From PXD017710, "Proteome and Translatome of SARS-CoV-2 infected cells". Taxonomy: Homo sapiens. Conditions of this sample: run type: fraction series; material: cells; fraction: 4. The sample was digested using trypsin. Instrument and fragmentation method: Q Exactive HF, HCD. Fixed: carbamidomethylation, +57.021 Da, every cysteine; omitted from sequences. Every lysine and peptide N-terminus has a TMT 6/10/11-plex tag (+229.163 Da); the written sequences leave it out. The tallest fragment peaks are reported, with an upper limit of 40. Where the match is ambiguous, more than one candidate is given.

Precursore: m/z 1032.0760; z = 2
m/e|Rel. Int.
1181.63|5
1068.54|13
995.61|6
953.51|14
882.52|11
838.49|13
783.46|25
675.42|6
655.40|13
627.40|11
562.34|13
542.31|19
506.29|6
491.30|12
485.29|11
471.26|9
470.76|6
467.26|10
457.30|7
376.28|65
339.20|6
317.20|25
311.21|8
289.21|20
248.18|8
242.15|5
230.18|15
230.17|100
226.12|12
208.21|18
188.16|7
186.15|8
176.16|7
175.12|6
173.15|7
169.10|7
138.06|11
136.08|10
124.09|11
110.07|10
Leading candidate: SPAGLQVLN(+0.98)DYLADK (0.99)
Precursor error: +1.1 ppm
Backbone bonds with an ion: 13 of 14
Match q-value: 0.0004
Interpreted peaks: 230.17 intact tag, 376.28 y1+, 317.20 b1+, 783.46 b6+, 289.21 a1+, 542.31 b4+, 953.51 y6+, 655.40 b5+, 838.49 y5+, 562.34 y3+, 1068.54 y7+, 491.30 y2+, 226.12 internal PAG, 882.52 b7+, 627.40 a5+, 485.29 b3+, 136.08 imm Y, 467.26 internal PAGLQ, 457.30 a3+, 169.10 internal PA, 339.20 internal PAGL, 995.61 b8+, 675.42 y4+, 1181.63 y8+, 242.15 internal LQ